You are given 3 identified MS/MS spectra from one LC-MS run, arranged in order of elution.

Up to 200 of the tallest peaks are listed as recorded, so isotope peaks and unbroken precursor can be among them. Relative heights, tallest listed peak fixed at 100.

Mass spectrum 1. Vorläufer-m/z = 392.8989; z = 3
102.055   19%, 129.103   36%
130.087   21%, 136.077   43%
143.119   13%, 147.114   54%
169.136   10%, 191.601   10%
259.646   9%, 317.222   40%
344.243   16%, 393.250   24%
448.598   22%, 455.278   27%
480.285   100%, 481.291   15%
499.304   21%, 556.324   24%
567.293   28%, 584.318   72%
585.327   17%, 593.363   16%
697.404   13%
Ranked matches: {"GRLQELYGIK": 0.99}
Precursor error: +7.3 ppm; Bonds covered: 5 of 9; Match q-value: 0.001; Order not shown by the fragments: G1-Q4, G8-I9
Fragment matches:
147.114 → y1+
317.222 → y3+
480.285 → y4+
593.363 → y5+
455.278 → b4+
584.318 → b5+
697.404 → b6+
129.103 → y1-H2O+
130.087 → y1-NH3+
567.293 → b5-NH3+
556.324 → a5+
102.055 → imm E
136.077 → imm Y
481.291 → y4+ iso1
585.327 → b5+ iso1

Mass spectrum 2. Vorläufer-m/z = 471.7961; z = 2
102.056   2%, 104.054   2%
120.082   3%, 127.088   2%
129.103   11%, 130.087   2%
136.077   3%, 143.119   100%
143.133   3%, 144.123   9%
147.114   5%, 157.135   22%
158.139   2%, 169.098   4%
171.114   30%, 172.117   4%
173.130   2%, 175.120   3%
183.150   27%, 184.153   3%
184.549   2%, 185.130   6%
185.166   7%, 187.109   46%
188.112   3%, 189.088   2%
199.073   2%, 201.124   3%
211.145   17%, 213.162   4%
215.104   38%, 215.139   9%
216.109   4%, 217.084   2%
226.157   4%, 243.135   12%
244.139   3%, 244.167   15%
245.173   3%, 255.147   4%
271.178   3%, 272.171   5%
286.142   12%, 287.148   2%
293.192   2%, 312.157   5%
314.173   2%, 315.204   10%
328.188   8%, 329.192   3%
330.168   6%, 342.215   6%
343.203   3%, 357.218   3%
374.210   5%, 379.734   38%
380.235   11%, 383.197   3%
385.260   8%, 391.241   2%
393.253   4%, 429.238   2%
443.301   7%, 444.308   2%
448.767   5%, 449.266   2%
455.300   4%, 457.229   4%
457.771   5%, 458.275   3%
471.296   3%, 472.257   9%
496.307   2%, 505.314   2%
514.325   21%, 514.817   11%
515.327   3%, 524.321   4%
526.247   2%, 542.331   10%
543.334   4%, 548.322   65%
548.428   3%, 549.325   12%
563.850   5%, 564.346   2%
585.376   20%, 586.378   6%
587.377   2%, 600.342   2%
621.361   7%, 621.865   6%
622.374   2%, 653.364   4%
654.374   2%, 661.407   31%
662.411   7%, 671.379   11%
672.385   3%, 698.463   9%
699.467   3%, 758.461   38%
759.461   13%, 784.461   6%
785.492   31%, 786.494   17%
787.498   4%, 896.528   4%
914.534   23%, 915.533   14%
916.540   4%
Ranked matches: {"AIPLYLPR": 0.99}
Precursor error: +8.3 ppm; Bonds covered: 6 of 7; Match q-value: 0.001; Order not shown by the fragments: A1-I2
Fragment matches:
175.120 → y1+
272.171 → y2+
385.260 → y3+
548.322 → y4+
661.407 → y5+
758.461 → y6+
379.734 → y6++
185.130 → b2+
255.147 → y2-NH3+
157.135 → a2+
374.210 → PLY internal
136.077 → imm Y
158.139 → a2+ iso1
380.235 → y6++ iso1
549.325 → y4+ iso1
662.411 → y5+ iso1
759.461 → y6+ iso1
Probable co-eluting peptide: AVDVLESLAAKAPK, charge 3, m/z 471.28; its peaks: y1+ 147.114, b2+ 171.114, y2+ 244.167, b3+ 286.142, y3+ 315.204, y4+ 443.301, y6+ 585.376, y7+ 698.463, y8+ 785.492, y9+ 914.534

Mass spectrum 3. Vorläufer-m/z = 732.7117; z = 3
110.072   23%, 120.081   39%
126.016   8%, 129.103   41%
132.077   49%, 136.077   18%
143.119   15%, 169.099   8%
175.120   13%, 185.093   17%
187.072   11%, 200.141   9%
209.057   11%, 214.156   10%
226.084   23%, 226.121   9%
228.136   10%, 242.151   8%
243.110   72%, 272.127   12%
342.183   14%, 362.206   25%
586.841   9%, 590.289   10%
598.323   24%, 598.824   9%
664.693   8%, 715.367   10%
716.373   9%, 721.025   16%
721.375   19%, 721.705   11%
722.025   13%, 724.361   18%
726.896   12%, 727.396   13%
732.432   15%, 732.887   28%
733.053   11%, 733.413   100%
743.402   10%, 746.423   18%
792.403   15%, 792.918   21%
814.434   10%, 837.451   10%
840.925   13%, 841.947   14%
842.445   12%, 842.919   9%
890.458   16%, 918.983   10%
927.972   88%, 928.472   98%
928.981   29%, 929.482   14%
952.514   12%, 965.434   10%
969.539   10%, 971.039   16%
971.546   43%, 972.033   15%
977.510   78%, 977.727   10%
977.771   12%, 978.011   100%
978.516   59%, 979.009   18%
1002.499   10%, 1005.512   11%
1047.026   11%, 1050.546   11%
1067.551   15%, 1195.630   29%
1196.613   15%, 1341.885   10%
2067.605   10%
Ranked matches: {"NQVGDVMASVKDAYEKVSAGK": 0.90}
Precursor error: +10.9 ppm; Bonds covered: 9 of 20; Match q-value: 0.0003; Order not shown by the fragments: N1-Q2, G4-D5, A8-V10, A13-V17, S18-K21
Fragment matches:
362.206 → y4+
952.514 → y9+
1067.551 → y10+
1195.630 → y11+
598.323 → y11++
726.896 → y14++
792.403 → y15++
841.947 → y16++
927.972 → y18++
977.510 → y19++
243.110 → b2+
342.183 → b3+
129.103 → y1-H2O+
890.458 → y17-H2O++
918.983 → y18-H2O++
226.084 → b2-NH3+
187.072 → DA internal
200.141 → QV-CO internal
228.136 → QV internal
272.127 → VGD internal
136.077 → imm Y
598.824 → y11++ iso1
727.396 → y14++ iso1
842.445 → y16++ iso1
928.472 → y18++ iso1
928.981 → y18++ iso2
929.482 → y18++ iso3
978.011 → y19++ iso1
978.516 → y19++ iso2
979.009 → y19++ iso3

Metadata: Label-free proteomics of sulfate-reducing bacteria grown on different alcohols as electron donors, with lactate as a non-alcohol control, to identify the alcohol dehydrogenases and aldehyde oxidoreductases used. Desulfofundulus kuznetsovii TPOSR was grown on methanol, ethanol, propanediols, butanol, pentanol and heptanol, with and without cobalt and vitamin B12. Desulfofundulus australicum and Solidesulfovibrio carbinolicus were grown on methanol, ethanol and lactate, in biological triplicates. Sample details: material: cells; genotype: wild type; treatment: electron donor: methanol; dose: 20 mM; medium: sulfate basal medium with cobalt and vitamin B12; time: mid-exponential phase. Enzymatic digestion was performed using trypsin. Fragment spectra were generated by HCD and measured on Orbitrap Exploris 480.